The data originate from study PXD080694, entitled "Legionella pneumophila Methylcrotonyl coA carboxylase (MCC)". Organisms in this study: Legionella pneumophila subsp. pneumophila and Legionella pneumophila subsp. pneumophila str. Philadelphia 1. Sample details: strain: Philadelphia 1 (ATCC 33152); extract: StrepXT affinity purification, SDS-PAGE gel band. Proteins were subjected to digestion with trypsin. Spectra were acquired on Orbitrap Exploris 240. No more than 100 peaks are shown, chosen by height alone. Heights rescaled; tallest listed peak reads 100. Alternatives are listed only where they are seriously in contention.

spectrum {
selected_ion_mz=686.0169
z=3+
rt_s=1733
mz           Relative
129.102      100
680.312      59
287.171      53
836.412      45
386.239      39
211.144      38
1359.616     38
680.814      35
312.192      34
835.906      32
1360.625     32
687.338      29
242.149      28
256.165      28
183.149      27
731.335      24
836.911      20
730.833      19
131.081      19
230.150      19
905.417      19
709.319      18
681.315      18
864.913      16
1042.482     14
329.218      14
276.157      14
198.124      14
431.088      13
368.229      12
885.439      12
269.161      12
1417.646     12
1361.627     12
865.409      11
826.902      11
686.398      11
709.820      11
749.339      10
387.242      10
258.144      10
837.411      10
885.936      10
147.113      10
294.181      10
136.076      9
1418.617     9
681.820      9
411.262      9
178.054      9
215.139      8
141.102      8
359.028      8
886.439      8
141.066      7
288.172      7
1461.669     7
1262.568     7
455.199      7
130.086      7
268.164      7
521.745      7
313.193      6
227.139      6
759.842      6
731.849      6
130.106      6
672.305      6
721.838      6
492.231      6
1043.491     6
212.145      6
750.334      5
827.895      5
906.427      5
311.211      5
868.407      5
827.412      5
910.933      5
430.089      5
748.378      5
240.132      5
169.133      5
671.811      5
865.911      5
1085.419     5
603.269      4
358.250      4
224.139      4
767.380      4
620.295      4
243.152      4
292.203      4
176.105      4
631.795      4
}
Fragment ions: [(147.113, "y(1) +K"), (276.157, "y(2) +E"), (492.231, "y(4) +SE"), (620.295, "y(5) +Q"), (749.339, "y(6) +E"), (905.417, "y(8) +GV"), (1042.482, "y(9) +H"), (521.745, "y(9)++"), (603.269, "y(10)++ +Y"), (1262.568, "y(11) +G"), (631.795, "y(11)++"), (1359.616, "y(12) +P"), (680.312, "y(12)++"), (730.833, "y(13)++ +T"), (835.906, "y(15)++ +PL"), (885.439, "y(16)++ +V"), (287.171, "b(2) +[Carbamidomethyl]-TK"), (386.239, "b(3) +V"), (242.149, "b(4)++ +P"), (129.102, "y(1)-H2O"), (130.086, "y(1)-NH3"), (258.144, "y(2)-H2O"), (731.335, "y(6)-H2O"), (671.811, "y(12)-NH3++"), (721.838, "y(13)-H2O++"), (826.902, "y(15)-H2O++"), (269.161, "b(2)-H2O"), (368.229, "b(3)-H2O"), (131.081, "a(1)"), (358.250, "a(3)"), (183.149, "internal PL-CO"), (211.144, "internal PL"), (215.139, "internal LT"), (294.181, "internal PLT-H2O"), (312.192, "internal PLT"), (411.262, "internal VPLT"), (136.076, "Imm-Y"), (130.106, "y(1)-H2O M+1"), (212.145, "internal PL M+1"), (288.172, "b(2) M+1"), (313.193, "internal PLT M+1"), (387.242, "b(3) M+1"), (680.814, "y(12)++ M+1"), (681.315, "y(12)++ M+2"), (681.820, "y(12)++ M+3"), (836.412, "y(15)++ M+1"), (836.911, "y(15)++ M+2"), (837.411, "y(15)++ M+3"), (885.936, "y(16)++ M+1"), (886.439, "y(16)++ M+2"), (906.427, "y(8) M+1"), (1043.491, "y(9) M+1"), (1360.625, "y(12) M+1"), (1361.627, "y(12) M+2")]
Suggested sequence: [Carbamidomethyl]-TKVPLTPGYHGVEQSEEK
Match confidence: low
Could also be: TK[Carbamidomethyl]VPLTPGYHGVEQSEEK - very low
Positional isomers that this scan does not fully resolve.
Measured neutral mass: 2055.029 Da